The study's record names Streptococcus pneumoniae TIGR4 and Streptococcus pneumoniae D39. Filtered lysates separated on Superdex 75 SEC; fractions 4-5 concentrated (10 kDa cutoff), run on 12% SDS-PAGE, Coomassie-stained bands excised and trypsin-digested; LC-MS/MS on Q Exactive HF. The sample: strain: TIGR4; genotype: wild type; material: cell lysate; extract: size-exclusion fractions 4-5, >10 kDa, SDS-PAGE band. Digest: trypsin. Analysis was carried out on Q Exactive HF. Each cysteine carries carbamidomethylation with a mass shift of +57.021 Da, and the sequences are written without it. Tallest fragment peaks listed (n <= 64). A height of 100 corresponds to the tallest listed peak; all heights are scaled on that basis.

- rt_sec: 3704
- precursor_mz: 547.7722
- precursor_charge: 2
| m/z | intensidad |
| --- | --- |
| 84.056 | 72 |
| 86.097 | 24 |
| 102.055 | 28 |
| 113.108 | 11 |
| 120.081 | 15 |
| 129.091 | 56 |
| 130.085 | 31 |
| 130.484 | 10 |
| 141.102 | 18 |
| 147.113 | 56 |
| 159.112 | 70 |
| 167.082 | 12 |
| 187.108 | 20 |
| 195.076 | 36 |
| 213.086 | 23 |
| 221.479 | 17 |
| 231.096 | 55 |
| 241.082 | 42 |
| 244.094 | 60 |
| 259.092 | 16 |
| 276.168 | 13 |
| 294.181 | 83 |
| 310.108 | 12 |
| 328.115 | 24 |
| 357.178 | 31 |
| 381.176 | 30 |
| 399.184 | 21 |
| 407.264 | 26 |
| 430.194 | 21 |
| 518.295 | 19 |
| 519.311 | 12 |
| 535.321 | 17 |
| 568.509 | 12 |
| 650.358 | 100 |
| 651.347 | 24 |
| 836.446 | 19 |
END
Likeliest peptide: EESVDQLFK
Chance of being right: 0.99
Formula: C48H75N11O18; Calculated mass: 1093.5292 Da; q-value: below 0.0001; From protein: Anaerobic ribonucleoside-triphosphate reductase (nrdD, A0A0H2ZR20); Measured neutral mass: 1093.530 Da
Fragment assignments: 147.113 y1, 294.181 y2, 407.264 y3, 535.321 y4, 650.358 y5, 836.446 y7, 259.092 b2, 130.085 y1-NH3, 276.168 y2-H2O, 518.295 y4-NH3, 241.082 b2-H2O, 328.115 b3-H2O, 102.055 a1, 231.096 a2, 159.112 internal SV-CO, 187.108 internal SV, 244.094 internal DQ, 357.178 internal DQL, 430.194 internal SVDQ, 86.097 immonium L/I, 120.081 immonium F